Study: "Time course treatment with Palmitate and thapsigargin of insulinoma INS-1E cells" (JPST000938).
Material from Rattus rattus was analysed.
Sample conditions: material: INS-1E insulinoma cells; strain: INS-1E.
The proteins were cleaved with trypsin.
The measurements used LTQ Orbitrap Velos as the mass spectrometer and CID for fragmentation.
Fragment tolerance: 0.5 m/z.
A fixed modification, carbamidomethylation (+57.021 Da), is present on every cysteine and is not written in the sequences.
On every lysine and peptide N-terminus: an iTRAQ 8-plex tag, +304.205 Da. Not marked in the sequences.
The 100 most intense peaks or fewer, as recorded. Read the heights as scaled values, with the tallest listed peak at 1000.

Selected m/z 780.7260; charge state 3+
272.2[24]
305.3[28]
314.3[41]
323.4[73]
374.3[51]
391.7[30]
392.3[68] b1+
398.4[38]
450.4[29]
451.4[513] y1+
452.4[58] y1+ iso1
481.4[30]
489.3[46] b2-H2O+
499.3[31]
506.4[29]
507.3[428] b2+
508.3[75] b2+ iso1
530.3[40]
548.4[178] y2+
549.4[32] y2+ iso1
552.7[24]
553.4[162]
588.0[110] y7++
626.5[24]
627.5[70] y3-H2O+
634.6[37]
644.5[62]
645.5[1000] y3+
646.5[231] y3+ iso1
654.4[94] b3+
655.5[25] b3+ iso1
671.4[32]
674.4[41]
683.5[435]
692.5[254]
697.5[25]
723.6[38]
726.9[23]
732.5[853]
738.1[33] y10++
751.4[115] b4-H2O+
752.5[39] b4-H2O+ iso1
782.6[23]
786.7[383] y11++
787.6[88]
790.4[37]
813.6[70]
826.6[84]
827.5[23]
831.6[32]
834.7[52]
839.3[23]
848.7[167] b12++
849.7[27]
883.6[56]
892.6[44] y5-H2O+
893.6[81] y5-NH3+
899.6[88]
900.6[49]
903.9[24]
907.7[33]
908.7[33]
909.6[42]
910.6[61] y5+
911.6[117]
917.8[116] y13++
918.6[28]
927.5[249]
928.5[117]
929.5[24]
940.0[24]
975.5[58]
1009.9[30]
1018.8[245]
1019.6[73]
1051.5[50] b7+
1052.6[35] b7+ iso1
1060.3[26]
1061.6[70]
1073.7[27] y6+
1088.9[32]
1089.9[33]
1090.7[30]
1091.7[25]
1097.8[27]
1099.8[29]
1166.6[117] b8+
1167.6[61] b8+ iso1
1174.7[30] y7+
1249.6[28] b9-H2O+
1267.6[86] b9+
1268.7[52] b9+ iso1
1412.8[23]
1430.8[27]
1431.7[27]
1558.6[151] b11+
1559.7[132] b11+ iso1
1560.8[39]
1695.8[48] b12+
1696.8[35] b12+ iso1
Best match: SDFDPGQDTYQHPPK (prob. 0.99)
PTMs: only the fixed ones
Theoretical neutral mass: 2339.1643 Da
Precursor error: -3.5 ppm
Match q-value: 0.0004
Source protein: Aconitate hydratase, mitochondrial (Aco2, Q9ER34)
Observed mass: 2339.156 Da
Residues the ladder does not order: G6-Q7